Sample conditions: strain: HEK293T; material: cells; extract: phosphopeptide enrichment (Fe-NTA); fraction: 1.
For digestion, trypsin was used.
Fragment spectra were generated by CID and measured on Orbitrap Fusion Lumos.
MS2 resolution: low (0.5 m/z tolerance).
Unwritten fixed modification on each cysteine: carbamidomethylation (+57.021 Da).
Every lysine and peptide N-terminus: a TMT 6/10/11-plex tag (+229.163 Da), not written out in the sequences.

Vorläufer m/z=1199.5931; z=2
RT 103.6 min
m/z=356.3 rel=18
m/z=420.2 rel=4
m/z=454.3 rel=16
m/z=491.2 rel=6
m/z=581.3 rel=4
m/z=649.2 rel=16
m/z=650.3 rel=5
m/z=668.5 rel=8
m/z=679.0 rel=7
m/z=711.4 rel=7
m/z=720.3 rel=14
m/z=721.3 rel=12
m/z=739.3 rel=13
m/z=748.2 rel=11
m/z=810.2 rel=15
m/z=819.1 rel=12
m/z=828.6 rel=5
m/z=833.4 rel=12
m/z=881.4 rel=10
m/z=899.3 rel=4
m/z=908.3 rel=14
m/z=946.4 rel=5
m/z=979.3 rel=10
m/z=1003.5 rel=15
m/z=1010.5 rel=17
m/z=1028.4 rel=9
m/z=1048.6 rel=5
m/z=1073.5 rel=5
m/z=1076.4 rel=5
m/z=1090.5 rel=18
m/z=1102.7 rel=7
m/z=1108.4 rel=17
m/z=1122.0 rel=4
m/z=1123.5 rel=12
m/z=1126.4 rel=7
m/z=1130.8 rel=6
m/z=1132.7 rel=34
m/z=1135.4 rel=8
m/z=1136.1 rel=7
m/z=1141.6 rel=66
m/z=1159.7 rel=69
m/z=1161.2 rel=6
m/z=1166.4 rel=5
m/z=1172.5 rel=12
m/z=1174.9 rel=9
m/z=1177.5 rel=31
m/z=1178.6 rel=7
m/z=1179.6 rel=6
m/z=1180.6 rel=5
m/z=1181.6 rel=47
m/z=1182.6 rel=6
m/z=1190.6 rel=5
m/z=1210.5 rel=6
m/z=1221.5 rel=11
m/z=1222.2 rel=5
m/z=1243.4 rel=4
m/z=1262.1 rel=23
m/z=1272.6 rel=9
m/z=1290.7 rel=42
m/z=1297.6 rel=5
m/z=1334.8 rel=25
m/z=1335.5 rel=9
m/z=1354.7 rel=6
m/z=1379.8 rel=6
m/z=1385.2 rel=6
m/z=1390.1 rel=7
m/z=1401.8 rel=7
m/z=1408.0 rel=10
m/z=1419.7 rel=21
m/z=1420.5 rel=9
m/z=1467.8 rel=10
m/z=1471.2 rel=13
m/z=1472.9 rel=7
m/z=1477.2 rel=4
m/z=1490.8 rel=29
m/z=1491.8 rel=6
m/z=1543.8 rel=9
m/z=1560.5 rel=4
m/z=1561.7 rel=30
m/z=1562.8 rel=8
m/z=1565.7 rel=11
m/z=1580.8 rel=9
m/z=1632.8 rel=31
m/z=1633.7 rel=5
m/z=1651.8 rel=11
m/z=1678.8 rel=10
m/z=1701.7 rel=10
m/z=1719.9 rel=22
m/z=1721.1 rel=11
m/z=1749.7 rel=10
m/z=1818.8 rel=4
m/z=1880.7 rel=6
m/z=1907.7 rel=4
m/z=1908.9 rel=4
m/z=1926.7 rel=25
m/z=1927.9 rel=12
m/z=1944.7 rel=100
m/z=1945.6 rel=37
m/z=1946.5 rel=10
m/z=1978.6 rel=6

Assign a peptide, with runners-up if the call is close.
GS[Phospho]PQSAAAELSSGLLASAAASSR
Estimated confidence: 99%

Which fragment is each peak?
y4+ 420.2, b2+ 454.3, y5+ 491.2, b4-H3PO4+ 581.3, y7+ 649.2, y7+ M+1 650.3, b5-H3PO4+ 668.5, y8+ 720.3, b6-H3PO4+ 739.3, b5-H2O+ 748.2, b7-H3PO4+ 810.2, y9+ 833.4, b8-H3PO4+ 881.4, b7+ 908.3, y10+ 946.4, b8+ 979.3, y11+ 1003.5, b9-H3PO4+ 1010.5, y12-NH3+ 1073.5, y12+ 1090.5, b9+ 1108.4, b10-H3PO4+ 1123.5, y13+ 1177.5, y13+ M+1 1178.6, prec-H2O++ 1190.6, b11-H3PO4+ 1210.5, b10+ 1221.5, y14-H2O+ 1272.6, y14+ 1290.7, b12-H3PO4+ 1297.6, b13-H3PO4+ 1354.7, y15+ 1419.7, y15+ M+1 1420.5, b14-H3PO4+ 1467.8, y16+ 1490.8, y16+ M+1 1491.8, y17-H2O+ 1543.8, y17+ 1561.7, y17+ M+1 1562.8, b14+ 1565.7, b15-H3PO4+ 1580.8, y18+ 1632.8, y18+ M+1 1633.7, b16-H3PO4+ 1651.8, b15+ 1678.8, y19-H2O+ 1701.7, y19+ 1719.9, y19+ M+1 1721.1, b16+ 1749.7, b17-H2O+ 1818.8, b18+ 1907.7, y21+ 1944.7, y21+ M+1 1945.6

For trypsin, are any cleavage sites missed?
There are none.

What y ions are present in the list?
y4, y5, y7, y8, y9, y10, y11, y12, y13, y14, y15, y16, y17, y18, y19 and y21.